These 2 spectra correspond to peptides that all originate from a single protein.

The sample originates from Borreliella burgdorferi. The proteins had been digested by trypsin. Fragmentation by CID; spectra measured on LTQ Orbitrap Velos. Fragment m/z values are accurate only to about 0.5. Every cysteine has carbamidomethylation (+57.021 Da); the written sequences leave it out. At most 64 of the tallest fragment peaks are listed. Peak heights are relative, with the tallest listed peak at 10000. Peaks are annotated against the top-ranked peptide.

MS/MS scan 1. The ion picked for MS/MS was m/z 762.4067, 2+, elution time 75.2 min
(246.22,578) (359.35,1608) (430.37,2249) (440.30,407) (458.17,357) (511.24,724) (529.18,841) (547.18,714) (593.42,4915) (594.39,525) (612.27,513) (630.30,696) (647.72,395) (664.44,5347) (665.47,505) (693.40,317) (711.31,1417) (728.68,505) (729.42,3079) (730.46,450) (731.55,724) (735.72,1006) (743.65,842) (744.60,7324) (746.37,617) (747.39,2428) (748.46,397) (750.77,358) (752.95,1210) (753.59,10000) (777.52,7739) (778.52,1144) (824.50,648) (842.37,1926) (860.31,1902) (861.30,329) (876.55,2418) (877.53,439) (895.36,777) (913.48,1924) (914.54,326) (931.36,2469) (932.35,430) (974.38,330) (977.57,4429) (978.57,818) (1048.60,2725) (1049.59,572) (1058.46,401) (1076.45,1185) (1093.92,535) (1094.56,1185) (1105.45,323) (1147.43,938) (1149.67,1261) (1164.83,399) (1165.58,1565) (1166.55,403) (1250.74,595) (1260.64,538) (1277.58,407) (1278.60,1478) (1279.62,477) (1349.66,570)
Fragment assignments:
y3 +IAR	359.35
y4 +A	430.37
y5 +Y	593.42
y6 +A	664.44
y7 +L	777.52
y8 +V	876.55
y9 +T	977.57
y10 +A	1048.60
y11 +T	1149.67
y12 +T	1250.74
b6	547.18
b8 +TV	747.39
b9 +L	860.31
b10 +A	931.36
b11 +Y	1094.56
b12 +A	1165.58
b13 +I	1278.60
b14 +A	1349.66
b5-H2O	458.17
b6-H2O	529.18
b7-H2O	630.30
b8-H2O	729.42
b9-H2O	842.37
b10-H2O	913.48
b11-H2O	1076.45
b13-H2O	1260.64
precursor-H2O²⁺	753.59
y5 isotope	594.39
y6 isotope	665.47
b8-H2O isotope	730.46
b8 isotope	748.46
y7 isotope	778.52
b9 isotope	861.30
y8 isotope	877.53
b10-H2O isotope	914.54
b10 isotope	932.35
y9 isotope	978.57
y10 isotope	1049.59
b12 isotope	1166.55
b13 isotope	1279.62
Candidates:
  DGTTTATVLAYAIAR (secure)

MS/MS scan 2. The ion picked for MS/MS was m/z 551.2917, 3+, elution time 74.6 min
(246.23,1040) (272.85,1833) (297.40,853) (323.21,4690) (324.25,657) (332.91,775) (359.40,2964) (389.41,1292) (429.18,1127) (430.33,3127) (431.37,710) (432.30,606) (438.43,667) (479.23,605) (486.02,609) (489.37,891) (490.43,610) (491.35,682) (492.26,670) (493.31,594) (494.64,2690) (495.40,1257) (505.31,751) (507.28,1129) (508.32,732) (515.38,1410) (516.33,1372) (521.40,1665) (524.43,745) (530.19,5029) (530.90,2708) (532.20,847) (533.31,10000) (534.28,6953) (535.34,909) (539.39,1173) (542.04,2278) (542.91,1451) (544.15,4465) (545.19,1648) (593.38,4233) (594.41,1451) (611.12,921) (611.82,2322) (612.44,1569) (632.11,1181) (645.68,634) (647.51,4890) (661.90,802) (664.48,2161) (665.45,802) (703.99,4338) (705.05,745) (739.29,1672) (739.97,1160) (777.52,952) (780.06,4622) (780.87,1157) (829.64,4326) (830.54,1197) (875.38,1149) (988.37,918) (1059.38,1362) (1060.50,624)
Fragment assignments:
y2 +AR	246.23
y3 +I	359.40
y4 +A	430.33
y5 +Y	593.38
y5²⁺	297.40
y6 +A	664.48
y6²⁺	332.91
y7 +L	777.52
y9²⁺ +TV	489.37
b10	875.38
b10²⁺	438.43
b11 +L	988.37
b12²⁺ +A	530.19
b13²⁺ +Y	611.82
b14²⁺ +A	647.51
b15²⁺ +I	703.99
b11-H2O²⁺	486.02
b12-H2O²⁺	521.40
y4 isotope	431.37
y5 isotope	594.41
y6 isotope	665.45
Candidates:
  AGDGTTTATVLAYAIAR (secure)

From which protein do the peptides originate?
Chaperonin GroEL (groEL, P0C923).

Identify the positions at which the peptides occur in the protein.
AGDGTTTATVLAYAIAR (84-100), DGTTTATVLAYAIAR (86-100).

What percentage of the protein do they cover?
3% of the sequence (17 out of 545 residues).